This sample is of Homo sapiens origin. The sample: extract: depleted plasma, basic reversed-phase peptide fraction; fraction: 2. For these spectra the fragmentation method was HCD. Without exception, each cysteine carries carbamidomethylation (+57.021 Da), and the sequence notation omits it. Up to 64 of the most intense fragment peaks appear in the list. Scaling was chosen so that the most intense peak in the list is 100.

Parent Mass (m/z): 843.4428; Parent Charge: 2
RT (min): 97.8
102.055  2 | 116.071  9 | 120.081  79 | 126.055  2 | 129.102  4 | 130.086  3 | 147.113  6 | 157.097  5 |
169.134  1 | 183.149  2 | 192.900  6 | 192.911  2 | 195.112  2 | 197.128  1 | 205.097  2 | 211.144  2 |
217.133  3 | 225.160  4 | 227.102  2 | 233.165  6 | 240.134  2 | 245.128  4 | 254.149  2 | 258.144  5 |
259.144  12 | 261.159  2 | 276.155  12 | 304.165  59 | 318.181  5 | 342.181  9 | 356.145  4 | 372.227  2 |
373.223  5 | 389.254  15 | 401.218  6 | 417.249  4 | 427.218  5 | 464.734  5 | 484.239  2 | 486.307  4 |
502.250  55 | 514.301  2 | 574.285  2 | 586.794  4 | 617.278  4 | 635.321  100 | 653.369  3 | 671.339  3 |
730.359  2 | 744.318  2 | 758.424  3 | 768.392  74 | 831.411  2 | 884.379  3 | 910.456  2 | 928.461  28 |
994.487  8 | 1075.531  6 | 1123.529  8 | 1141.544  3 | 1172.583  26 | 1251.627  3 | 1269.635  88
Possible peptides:
  VGFLPPFPTLDPEEK | 99%
Elemental formula: C81H120N16O23
Theoretical neutral mass: 1684.8712 Da
Precursor mass error: -0.1 ppm
Backbone bonds with an ion: 12 of 14
Matched peaks:
imm(E) 102.055
imm(F) 120.081
a2 129.102
y1-NH3 130.086
y1 147.113
b2 157.097
int(LP-CO) 183.149
int(PP) 195.112
int(GF) 205.097
int(LP) 211.144
int(PF-CO) 217.133
int(PE) 227.102
int(FL-CO) 233.165
int(PF) 245.128
y2-H2O 258.144
int(FL) 261.159
y2 276.155
b3 304.165
int(GFL) 318.181
int(PPF) 342.181
int(PEE) 356.145
a4 389.254
b4 417.249
int(PTLD) 427.218
y8(2+) 464.734
y4-H2O 484.239
a5 486.307
y4 502.250
b5 514.301
y10(2+) 586.794
y5 617.278
y11(2+) 635.321
int(PPFPTL) 653.369
int(PFPTLD) 671.339
y6 730.359
b7 758.424
y7 831.411
y8-H2O 910.456
y8 928.461
y9 1075.531
y10 1172.583
y11-H2O 1251.627
y11 1269.635